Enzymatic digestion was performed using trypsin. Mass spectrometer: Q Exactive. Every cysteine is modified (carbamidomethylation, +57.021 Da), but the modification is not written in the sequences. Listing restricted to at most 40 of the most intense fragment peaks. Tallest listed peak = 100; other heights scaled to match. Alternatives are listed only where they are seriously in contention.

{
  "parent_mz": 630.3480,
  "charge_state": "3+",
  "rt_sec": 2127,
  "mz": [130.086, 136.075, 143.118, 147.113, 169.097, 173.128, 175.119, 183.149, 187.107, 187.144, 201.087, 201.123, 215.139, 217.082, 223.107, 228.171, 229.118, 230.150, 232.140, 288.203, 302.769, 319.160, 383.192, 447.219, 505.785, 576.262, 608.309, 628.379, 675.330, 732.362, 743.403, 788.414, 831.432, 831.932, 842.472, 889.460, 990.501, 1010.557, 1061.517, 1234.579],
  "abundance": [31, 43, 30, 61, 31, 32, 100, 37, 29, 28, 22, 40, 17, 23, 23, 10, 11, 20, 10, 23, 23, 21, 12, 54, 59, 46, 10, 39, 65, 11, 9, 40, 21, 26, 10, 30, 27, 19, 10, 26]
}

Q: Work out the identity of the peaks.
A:
147.113 → y1 +K
319.160 → y3 +GD
447.219 → y5 +GA
576.262 → y6 +E
675.330 → y7 +V
788.414 → y8 +L
889.460 → y9 +T
990.501 → y10 +T
1234.579 → y12 +DE
732.362 → y14++ +TK
831.432 → y16++ +VV
228.171 → b2 +KV
130.086 → y1-NH3
831.932 → y16++ 13C

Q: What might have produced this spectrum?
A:
1. KVVVTKDETTLVEGAGDK 0.99